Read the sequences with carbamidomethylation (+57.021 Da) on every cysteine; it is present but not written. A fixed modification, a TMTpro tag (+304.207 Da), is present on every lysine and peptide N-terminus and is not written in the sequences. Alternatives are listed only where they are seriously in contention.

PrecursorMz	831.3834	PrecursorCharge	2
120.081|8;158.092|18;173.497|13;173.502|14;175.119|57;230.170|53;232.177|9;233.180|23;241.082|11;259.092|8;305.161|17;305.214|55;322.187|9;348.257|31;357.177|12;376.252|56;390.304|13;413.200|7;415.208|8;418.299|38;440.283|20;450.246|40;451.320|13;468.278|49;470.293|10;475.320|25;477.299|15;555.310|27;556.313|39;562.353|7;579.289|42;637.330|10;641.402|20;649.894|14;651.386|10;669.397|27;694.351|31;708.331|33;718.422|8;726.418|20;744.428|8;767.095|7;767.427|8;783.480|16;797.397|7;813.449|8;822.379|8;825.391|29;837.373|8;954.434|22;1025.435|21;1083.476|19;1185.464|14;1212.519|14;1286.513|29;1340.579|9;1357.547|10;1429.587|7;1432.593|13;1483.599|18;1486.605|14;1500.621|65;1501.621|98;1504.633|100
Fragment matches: 120.081 (imm. F), 158.092 (y1-NH3), 175.119 (y1), 305.161 (y2-NH3), 305.214 (cleaved tag), 322.187 (y2), 348.257 (a1), 376.252 (b1), 450.246 (y3), 477.299 (b2), 579.289 (y4), 637.330 (b3), 694.351 (b4), 708.331 (y5), 797.397 (a5), 822.379 (precursor-H2O++), 825.391 (b5), 837.373 (y6), 954.434 (b6), 1025.435 (y8), 1083.476 (b7), 1185.464 (y9), 1212.519 (b8), 1286.513 (y10), 1340.579 (b9)
Ranked matches: {"ATCGMEEEQFR": "99%"}
PTMs: only the fixed ones
Molecular formula: C62[13C]7H109N17[15N]2O24S2
Calculated monoisotopic mass: 1660.7510 Da
Error: +0.8 ppm
Bonds covered: 10 of 10
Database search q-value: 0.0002
Order not fixed by the main ion series: none

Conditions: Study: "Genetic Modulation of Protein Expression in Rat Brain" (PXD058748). Taxonomy: Rattus norvegicus. Sample conditions: material: whole brain. The digest was prepared with trypsin. The mass spectrometer used was Orbitrap Fusion, with HCD as the fragmentation method.